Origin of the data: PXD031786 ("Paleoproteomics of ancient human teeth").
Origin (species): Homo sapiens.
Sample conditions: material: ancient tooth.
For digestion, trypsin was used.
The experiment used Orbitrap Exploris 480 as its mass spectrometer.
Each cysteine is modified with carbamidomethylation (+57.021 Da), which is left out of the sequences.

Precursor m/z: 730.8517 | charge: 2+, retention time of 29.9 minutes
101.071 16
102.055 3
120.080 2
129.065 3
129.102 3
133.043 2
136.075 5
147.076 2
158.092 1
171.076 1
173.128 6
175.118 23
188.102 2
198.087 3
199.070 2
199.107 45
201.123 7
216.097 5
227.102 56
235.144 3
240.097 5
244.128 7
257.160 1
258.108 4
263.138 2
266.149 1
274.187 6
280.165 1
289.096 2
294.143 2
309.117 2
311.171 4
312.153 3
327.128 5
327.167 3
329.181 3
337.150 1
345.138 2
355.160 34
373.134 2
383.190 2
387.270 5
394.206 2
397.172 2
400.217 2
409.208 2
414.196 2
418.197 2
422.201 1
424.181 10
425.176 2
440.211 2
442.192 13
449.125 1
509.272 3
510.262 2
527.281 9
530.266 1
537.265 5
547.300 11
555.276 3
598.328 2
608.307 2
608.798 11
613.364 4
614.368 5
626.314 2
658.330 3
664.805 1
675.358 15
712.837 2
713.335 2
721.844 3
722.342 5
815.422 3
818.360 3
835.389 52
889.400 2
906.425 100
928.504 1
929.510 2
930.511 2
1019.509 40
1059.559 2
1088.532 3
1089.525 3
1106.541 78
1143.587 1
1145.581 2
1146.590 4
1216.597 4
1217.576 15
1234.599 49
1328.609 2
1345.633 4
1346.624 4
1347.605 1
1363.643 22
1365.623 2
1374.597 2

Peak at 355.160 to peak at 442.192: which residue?
Subtraction gives 87.032, which matches the residue mass of serine (S) (87.032).

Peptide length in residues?
Peptide length = 12 residues.

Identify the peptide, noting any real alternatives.
PEQSLACQCLVR (confident)

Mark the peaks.
y7	906.43
y9	1106.54
b2	227.10
y6	835.39
y10	1234.60
a2	199.11
y8	1019.51
b3	355.16
y1	175.12
y11	1363.64
imm Q	101.07
y5	675.36
y10-NH3	1217.58
b4	442.19
y10-H2O++	608.80
y4	547.30
b4-H2O	424.18
a5	527.28
int. SL	201.12
y2	274.19
int. SL-CO	173.13
int. QS	216.10
int. EQ-H2O	240.10
prec-NH3++	722.34
b5-H2O	537.27
int. EQS-H2O	327.13
y3	387.27
y10-H2O	1216.60
y11-NH3	1346.62
int. EQ	258.11
y11-H2O	1345.63
int. QSL-H2O	311.17
a3	327.17
imm E	102.06
y9-H2O	1088.53
y6-NH3	818.36
prec-H2O++	721.84
b5	555.28
int. QS-H2O	198.09
y5-NH3	658.33
int. QSL	329.18
y7-NH3	889.40
b6	626.31
y6++	418.20
a4	414.20
int. QS-CO	188.10
int. CQ	289.10
int. EQS	345.14
int. QSLA	400.22
y8++	510.26
imm C(cam)	133.04
b6-H2O	608.31
int. CQC	449.13
y1-NH3	158.09
b3-H2O	337.15
y2-NH3	257.16

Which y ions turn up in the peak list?
y1, y2, y3, y4, y5, y6, y7, y8, y9, y10 and y11.

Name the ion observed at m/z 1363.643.
What appears at m/z 1363.643 is y11, namely the last 11 residues (EQSLACQCLVR), charge 1+.